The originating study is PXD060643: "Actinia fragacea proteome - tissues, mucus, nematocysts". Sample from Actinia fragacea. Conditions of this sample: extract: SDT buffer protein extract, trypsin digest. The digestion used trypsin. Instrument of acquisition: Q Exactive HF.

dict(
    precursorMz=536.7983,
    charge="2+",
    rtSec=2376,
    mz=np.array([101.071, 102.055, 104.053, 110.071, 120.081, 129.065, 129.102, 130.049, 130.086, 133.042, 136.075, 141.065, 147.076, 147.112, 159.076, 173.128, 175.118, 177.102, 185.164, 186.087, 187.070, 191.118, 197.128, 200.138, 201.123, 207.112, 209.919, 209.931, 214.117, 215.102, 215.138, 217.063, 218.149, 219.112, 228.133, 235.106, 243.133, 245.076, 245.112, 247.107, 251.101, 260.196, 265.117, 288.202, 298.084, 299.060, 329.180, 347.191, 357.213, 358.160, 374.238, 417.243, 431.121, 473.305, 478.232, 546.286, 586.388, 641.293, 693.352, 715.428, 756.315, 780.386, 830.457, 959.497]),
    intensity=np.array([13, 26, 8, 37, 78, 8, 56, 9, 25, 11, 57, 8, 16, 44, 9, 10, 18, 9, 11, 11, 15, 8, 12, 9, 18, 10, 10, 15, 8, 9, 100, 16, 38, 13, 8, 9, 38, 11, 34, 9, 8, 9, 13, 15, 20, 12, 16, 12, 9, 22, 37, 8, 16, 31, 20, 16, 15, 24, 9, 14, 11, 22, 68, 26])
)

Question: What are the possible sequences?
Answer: LEDEIVNLK, probability 99%

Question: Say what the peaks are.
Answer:
102.06	imm(E)
129.10	y1-H2O+
130.09	y1-NH3+
147.11	y1+
215.14	a2+
243.13	b2+
260.20	y2+
357.21	y3-NH3+
358.16	b3+
374.24	y3+
473.31	y4+
586.39	y5+
715.43	y6+
830.46	y7+
959.50	y8+

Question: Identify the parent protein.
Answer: Major antigen-like (LOC116302482, A0A6P8ILJ0, Actinia tenebrosa), residues 1885 to 1893.

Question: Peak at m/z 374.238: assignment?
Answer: The ion at m/z 374.238 is y3+, corresponding to the last 3 residues (NLK), charge 1+.

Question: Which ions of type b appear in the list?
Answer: b2 and b3.